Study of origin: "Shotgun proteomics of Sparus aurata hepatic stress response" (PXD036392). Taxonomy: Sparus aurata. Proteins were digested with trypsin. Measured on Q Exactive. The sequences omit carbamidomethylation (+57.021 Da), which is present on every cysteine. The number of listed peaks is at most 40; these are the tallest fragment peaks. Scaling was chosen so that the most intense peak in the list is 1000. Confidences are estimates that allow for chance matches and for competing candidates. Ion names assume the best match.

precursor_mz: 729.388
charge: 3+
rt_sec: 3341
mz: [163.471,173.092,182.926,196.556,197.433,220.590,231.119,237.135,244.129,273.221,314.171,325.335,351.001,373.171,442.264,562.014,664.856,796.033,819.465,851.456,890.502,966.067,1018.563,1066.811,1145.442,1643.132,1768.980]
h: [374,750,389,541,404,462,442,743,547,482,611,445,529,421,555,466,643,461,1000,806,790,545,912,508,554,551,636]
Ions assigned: y8 819.465 | y10 1018.563 | y9 890.502 | b2 173.092 | y13-NH3++ 664.856 | internal AEL 314.171 | b3 244.129 | b4 373.171
Call: TAAELLQNQAQQAGGSTTLKR (0.90)
Mods: none
Theoretical neutral mass: 2185.1451 Da
Matched intensity: 36%
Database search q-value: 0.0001
Precursor neutral mass: 2185.142 Da
Order not fixed by the main ion series: T1-A2, L5-Q11, G14-R21